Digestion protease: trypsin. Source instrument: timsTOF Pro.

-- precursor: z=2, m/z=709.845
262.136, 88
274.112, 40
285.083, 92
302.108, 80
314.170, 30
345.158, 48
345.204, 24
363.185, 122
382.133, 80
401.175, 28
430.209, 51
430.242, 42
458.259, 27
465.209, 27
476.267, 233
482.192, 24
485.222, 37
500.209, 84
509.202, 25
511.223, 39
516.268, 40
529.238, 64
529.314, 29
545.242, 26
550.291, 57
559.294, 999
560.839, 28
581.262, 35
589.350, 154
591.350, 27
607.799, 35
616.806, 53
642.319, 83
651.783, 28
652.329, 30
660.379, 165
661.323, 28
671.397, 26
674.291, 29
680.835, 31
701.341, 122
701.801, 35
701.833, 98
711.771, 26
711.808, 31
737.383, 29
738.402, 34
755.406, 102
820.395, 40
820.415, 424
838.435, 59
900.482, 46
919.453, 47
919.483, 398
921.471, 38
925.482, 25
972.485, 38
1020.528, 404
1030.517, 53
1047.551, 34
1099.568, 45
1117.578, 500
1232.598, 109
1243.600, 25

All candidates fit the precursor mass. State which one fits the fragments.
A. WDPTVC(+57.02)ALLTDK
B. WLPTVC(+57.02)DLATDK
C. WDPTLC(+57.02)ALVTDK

WDPTVC(+57.02)ALLTDK, labeled A.

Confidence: 99%
Interpreted peaks: y2 262.136, a2 274.112, b2 302.108, internal C(+57.02)AL 345.158, y3 363.185, y4-H2O 458.259, y4 476.267, b4 500.209, internal PTVC(+57.02)A 529.238, y10-H2O++ 550.291, y10++ 559.294, b5-H2O 581.262, y5 589.350, y11-H2O++ 607.799, y11++ 616.806, internal PTVC(+57.02)AL 642.319, y6 660.379, y7 820.415, y8 919.483, y9 1020.528, y10-H2O 1099.568, y10 1117.578, y11 1232.598